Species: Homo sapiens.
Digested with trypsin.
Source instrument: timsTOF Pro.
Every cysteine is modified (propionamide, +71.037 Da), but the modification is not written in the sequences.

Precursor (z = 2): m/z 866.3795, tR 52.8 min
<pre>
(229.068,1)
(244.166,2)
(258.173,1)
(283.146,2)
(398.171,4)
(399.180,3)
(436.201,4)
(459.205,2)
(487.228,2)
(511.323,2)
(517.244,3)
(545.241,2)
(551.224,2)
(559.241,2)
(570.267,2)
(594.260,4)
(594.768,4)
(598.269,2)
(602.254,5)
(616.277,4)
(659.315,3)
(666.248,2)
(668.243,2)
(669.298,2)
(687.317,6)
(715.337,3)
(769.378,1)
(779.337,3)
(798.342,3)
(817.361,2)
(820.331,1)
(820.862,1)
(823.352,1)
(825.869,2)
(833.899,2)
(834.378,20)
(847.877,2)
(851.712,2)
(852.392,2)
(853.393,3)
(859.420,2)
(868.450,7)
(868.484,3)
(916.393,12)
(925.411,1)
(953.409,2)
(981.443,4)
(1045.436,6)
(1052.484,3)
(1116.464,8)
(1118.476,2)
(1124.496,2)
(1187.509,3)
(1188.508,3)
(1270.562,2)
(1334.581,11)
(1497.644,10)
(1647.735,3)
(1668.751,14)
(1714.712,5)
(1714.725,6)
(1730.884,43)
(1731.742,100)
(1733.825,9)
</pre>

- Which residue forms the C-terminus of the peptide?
  Residue: arginine (R).

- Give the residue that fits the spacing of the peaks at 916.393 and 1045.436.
  The distance between the peaks is 129.043, which fits the residue mass of glutamate (E), 129.043.

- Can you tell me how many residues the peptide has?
  Its length is 14 residues.

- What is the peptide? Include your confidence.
  SFYFAAEHLDDM[+15.9949]NR, probability 99%

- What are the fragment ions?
  398.17 b3; 436.20 y3; 487.23 y4-CH4SO; 517.24 a4; 545.24 b4; 551.22 y4; 594.26 y10 2+; 598.27 b5-H2O; 602.25 y5-CH4SO; 616.28 b5; 659.32 a6; 666.25 y5; 669.30 b6-H2O; 687.32 b6; 715.34 y6-CH4SO; 779.34 y6; 798.34 b7-H2O; 834.38 precursor-CH4SO 2+; 852.39 y7-CH4SO; 916.39 y7; 953.41 b8; 981.44 y8-CH4SO; 1045.44 y8; 1116.46 y9; 1187.51 y10; 1188.51 y10 iso1; 1334.58 y11; 1497.64 y12; 1731.74 precursor

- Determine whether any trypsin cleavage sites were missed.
  No.

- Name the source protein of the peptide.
  Connector enhancer of kinase suppressor of ras 2 (CNKSR2, Q8WXI2), residues 646 to 659.

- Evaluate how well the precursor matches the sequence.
  Calc. m/z 866.3752, error +4.9 ppm.